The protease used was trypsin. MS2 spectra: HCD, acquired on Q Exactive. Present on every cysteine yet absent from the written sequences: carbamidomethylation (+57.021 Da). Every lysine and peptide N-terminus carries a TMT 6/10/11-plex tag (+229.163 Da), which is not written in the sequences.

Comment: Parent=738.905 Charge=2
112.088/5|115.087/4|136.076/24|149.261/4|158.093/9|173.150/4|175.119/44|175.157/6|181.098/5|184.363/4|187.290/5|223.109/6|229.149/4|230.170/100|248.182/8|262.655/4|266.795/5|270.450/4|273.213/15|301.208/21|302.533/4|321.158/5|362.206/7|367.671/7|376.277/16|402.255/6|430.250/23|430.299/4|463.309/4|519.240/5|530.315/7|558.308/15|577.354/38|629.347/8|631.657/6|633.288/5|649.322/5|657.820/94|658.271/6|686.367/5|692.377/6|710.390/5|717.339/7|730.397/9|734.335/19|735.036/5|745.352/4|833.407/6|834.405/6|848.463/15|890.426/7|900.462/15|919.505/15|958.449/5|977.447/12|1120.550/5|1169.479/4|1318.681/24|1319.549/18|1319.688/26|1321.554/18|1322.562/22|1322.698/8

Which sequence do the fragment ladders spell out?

The precursor m/z of 738.905 at charge 2+ translates to a neutral mass of 1475.795 Da.

Starting from water plus a proton (19.018), the y series reads from the C-terminus:
y1 376.277: +357.259 = K(+229.16)
y2 463.309: +87.032 = S
y3 577.354: +114.045 = N
y4 692.377: +115.023 = D
y? 848.463: +156.086 = possibly R, or G + V (order not shown)
y? 919.505: +71.042 = A
Delta (MH+ - last y): 557.30 = a stretch of undetermined residues

In the b series, reading runs from the N-terminus and begins at a proton (1.007):
b1 301.208: +300.201 = A with the terminal +229.16
b2 430.250: +129.042 = E
b3 558.308: +128.058 = Q
b4 629.347: +71.039 = A
b5 686.367: +57.020 = G
b7 900.462: +214.095 = possibly D + V (order not shown)
(MH+ - H2O) less the final b ion: 558.33 = a stretch of undetermined residues

The complement of y 692.377 lies 99.07 from b 686.367: V

Assigned peptide AEQAGVDNSK, theoretical mass 1475.799 Da.

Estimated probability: 99%
Assignments:
230.170 → cleaved tag
273.213 → a1
301.208 → b1
376.277 → y1
402.255 → a2
430.250 → b2
463.309 → y2
530.315 → a3
558.308 → b3
577.354 → y3
629.347 → b4
686.367 → b5
692.377 → y4
730.397 → parent-NH3++
848.463 → y6
900.462 → b7
919.505 → y7